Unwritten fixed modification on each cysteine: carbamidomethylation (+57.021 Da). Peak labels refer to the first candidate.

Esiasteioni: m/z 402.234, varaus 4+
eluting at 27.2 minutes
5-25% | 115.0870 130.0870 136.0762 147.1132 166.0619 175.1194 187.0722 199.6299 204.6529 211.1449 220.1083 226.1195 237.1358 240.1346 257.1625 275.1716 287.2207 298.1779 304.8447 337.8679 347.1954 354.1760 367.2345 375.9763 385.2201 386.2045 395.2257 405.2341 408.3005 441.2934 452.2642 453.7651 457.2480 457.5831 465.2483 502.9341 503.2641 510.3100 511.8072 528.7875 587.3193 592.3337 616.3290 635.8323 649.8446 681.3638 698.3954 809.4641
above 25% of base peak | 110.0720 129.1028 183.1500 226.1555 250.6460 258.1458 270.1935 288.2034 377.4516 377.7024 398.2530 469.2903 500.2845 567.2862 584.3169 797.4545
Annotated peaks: y1-H2O = 129.10, y1-NH3 = 130.09, y1 = 147.11, int. PI-CO = 183.15, int. AD = 187.07, b3++ = 199.63, int. PI = 211.14, int. PQ = 226.12, int. PK = 226.16, y4++ = 250.65, y2-H2O = 257.16, y2-NH3 = 258.15, b2 = 270.19, y2 = 275.17, int. PIS = 298.18, int. PQQ = 354.18, y3-H2O = 385.22, y3-NH3 = 386.20, b3 = 398.25, b7++ = 405.23, a4 = 441.29, b4-NH3 = 452.26, b8++ = 453.77, b4 = 469.29, y4 = 500.28, b9++ = 510.31, y9++ = 511.81, b5-NH3 = 567.29, b5 = 584.32, y5 = 587.32, b6 = 681.36, y7 = 797.45, b7 = 809.46
Peptide call: RLQADPKPISPQQK - 99%
PTMs: none; Elemental formula: C70H120N22O21; Theoretical neutral mass: 1604.8998 Da; Explained intensity: 68%; Bond coverage: 11 of 13; Taxon: Homo sapiens; Residues whose order the peaks leave open: R1-L2, P11-Q12

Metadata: The sample analysed here came from Homo sapiens. Spectra were acquired by HCD fragmentation.